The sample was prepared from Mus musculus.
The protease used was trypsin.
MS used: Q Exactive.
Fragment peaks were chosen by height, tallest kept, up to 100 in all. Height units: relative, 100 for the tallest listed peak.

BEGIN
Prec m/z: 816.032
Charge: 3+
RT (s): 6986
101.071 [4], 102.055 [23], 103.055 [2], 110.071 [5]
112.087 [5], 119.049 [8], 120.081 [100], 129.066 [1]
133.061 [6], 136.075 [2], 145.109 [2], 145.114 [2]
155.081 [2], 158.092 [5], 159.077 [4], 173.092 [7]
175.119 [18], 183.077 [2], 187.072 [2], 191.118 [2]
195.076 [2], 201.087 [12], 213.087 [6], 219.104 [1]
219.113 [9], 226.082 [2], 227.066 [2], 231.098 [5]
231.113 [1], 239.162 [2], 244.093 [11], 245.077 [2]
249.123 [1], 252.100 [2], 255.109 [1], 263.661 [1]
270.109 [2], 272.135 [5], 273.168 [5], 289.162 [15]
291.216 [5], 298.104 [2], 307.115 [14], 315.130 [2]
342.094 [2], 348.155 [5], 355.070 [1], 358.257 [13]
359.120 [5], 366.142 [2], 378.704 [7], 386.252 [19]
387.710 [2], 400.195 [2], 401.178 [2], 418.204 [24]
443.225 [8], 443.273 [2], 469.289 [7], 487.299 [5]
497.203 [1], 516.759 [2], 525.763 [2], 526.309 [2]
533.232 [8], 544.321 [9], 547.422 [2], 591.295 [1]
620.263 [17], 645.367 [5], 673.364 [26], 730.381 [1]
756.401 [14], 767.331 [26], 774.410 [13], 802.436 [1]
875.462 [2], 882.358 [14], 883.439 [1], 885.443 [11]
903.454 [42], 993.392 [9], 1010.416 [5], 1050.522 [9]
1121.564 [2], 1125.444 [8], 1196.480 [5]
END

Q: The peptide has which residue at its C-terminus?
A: Arginine, symbol R.

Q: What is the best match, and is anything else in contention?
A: (+144.10)-AGITGETEFAEADQDFSDENR
Certainty: 99%
Next best: n/a

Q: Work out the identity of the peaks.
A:
120.08  imm(F)
903.45  b8
767.33  y6
673.36  b6
418.20  y3
102.06  imm(E)
386.25  b3
175.12  y1
620.26  y5
289.16  y2
882.36  y7
756.40  b7-H2O
774.41  b7
358.26  a3
201.09  internal AE
885.44  b8-H2O
244.09  internal DQ
219.11  internal FA
544.32  b5
993.39  y8-NH3
1050.52  b9
533.23  y4
1125.44  y9
469.29  b4-H2O
173.09  internal AE-CO
213.09  internal ET-H2O
1010.42  y8
272.14  y2-NH3
487.30  b4
348.16  internal EFA
158.09  y1-NH3
112.09  imm(R-NH3)
231.10  internal ET
1196.48  y10
645.37  a6
273.17  b2
359.12  internal DQD
159.08  internal TG
101.07  imm(Q)
145.11  cleaved tag
191.12  internal FA-CO
187.07  internal GE
1121.56  b10
227.07  internal DE-H2O
400.20  y3-H2O
183.08  internal AE-H2O
875.46  a8
315.13  internal ADQ
245.08  internal DE
401.18  y3-NH3
526.31  b5-H2O
497.20  y8-NH3^2+